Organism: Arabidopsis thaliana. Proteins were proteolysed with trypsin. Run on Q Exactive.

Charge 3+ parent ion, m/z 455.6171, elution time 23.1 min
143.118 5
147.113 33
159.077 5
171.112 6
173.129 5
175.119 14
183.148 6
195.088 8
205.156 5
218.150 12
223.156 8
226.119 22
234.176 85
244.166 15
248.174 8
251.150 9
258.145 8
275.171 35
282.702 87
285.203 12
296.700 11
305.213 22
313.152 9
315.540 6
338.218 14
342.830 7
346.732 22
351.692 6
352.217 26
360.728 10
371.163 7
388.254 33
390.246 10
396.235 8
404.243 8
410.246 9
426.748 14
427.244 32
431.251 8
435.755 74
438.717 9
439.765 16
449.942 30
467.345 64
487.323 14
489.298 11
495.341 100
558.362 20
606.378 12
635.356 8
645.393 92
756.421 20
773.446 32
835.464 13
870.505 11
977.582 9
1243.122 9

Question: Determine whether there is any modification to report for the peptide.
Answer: Negative.

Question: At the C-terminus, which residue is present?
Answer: Lysine, written K.

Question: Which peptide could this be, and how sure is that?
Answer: RKPLPQSAVLGAK [99%]

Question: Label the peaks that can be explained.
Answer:
internal-AV-CO: 143.118
y1: 147.113
internal-SA: 159.077
internal-AV: 171.112
y2: 218.150
internal-PQ: 226.119
y5²⁺: 244.166
b4²⁺: 248.174
y3-NH3: 258.145
y3: 275.171
b2: 285.203
b5²⁺: 296.700
internal-PQS: 313.152
b6-NH3²⁺: 352.217
b6²⁺: 360.728
y4: 388.254
b7²⁺: 404.243
y9-H2O²⁺: 426.748
y9-NH3²⁺: 427.244
b8-NH3²⁺: 431.251
y9²⁺: 435.755
b8²⁺: 439.765
precursor-NH3³⁺: 449.942
a4: 467.345
y5: 487.323
b9²⁺: 489.298
b4: 495.341
y6: 558.362
y7: 645.393
y8-NH3: 756.421
y8: 773.446
y9: 870.505
b9: 977.582

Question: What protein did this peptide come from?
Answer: Histone acetyltransferase HAC1 (HAC1, Q9C5X9), residues 1073 to 1085 (other genes whose proteins hold it: 3).

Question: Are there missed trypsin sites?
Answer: 1, namely after R1.

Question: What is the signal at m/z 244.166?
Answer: The signal at m/z 244.166 corresponds to y5²⁺, namely the last 5 residues (VLGAK), charge 2+.